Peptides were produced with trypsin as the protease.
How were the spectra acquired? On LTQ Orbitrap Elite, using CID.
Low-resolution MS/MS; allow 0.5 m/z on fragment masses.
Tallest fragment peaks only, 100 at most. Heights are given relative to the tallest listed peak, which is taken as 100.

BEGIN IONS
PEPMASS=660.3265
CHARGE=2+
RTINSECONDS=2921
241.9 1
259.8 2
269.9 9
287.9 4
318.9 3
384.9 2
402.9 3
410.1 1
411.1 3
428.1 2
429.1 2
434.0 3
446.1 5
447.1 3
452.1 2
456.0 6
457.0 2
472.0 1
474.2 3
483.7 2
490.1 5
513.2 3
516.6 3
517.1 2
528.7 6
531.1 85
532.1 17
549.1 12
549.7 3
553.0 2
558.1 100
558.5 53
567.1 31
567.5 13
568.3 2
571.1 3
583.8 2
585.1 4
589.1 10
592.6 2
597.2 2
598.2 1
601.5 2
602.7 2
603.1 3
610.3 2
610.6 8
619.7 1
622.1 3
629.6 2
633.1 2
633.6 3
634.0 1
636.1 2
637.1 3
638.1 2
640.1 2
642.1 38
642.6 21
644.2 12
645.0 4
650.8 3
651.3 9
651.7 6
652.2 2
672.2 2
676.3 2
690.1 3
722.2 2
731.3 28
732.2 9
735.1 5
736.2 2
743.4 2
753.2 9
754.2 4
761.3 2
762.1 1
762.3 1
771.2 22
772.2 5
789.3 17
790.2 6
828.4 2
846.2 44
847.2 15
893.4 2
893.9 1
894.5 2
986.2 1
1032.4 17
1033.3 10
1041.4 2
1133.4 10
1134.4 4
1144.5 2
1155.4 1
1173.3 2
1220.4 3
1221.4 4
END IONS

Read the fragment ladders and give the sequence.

Precursor m/z 660.3265, charge 2+, neutral mass 1318.638 Da.

The y series is read from the C-terminus and starts from water plus a proton (19.018):
y 318.9: +299.9 = a gap, perhaps H + Y, or N + W
y 434.0: +115.1 = D
y 531.1: +97.1 = P
y 644.2: +113.1 = L/I
y 731.3: +87.1 = S
y 846.2: +114.9 = D
y 1032.4: +186.2 = W
y 1133.4: +101.0 = T
y 1220.4: +87.0 = S
Step from the final y ion to the whole peptide (MH+): 99.2 = V

Beginning at a proton (1.007), read the b ions from the N-terminus:
b 287.9: +286.9 = a gap, perhaps M + R, or T + W
b 474.2: +186.3 = W
b 589.1: +114.9 = D
b 789.3: +200.2 = a gap, perhaps A + E, or L/I + S, or T + V
b 1173.3: +384.0 = a stretch that the mass alone does not identify
Difference between MH+ less water and the last b ion: 128.3 = K/Q

b 1173.3 plus y 318.9 differs from the neutral mass plus two protons by 171.5 = a gap, perhaps G + N

Result: VSTWDSLPD[171.5](K/Q), incomplete where a mass is shown. Any L could be I.

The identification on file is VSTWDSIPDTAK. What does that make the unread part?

171.5 = TA (calculated 172.085)
Its calculated mass is 1318.640 Da, and the precursor gives 1318.638.

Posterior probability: 0.99
Identified fragments:
y3 318.9
y4 434.0
y5 531.1
y6 644.2
y7 731.3
y8 846.2
y9 1032.4
y9++ 516.6
y10 1133.4
y10++ 567.1
y11 1220.4
y11++ 610.6
b3 287.9
b4 474.2
b5 589.1
b7 789.3
b11 1173.3
y5-H2O 513.2
y10-H2O++ 558.1
b4-H2O 456.0
b5-H2O 571.1
b7-H2O 771.2
a4 446.1
precursor-H2O++ 651.3
b4-H2O isotope 457.0
y5 isotope 532.1
y6 isotope 645.0
y7 isotope 732.2
b7-H2O isotope 772.2
b7 isotope 790.2
y8 isotope 847.2
y9 isotope 1033.3
y10 isotope 1134.4